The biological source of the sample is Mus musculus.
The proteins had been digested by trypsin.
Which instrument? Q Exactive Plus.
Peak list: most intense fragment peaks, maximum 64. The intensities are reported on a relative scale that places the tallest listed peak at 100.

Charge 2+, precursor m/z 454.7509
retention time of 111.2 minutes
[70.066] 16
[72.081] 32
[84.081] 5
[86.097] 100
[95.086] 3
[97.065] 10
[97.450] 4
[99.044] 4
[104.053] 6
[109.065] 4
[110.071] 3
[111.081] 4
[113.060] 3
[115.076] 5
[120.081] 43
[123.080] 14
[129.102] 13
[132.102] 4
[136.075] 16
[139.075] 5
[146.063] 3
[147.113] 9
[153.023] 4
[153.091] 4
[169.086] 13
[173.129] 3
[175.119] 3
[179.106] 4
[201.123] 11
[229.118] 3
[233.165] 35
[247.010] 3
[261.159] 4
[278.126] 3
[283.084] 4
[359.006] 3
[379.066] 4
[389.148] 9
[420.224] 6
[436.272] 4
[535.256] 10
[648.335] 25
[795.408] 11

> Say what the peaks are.
immonium L/I 86.097 | immonium F 120.081 | a2 233.165 | y5 648.335 | y1-18 129.102 | y6 795.408 | internal-LD-28 201.123 | y4 535.256 | y1 147.113 | internal-LDC(+57.02) 389.148 | y3 420.224 | immonium K-17 84.081 | b2 261.159 | internal-LD 229.118

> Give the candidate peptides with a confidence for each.
LFLDC(+57.02)LK (95%)

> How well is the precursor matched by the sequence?
Since the calculated m/z is 454.7491, the error works out to +3.9 ppm.

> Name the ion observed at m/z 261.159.
The ion b2 accounts for m/z 261.159: the first 2 residues (LF), charge 1+.

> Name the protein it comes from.
Protein zer-1 homolog (Zer1, Q80ZJ6), residues 586 to 592.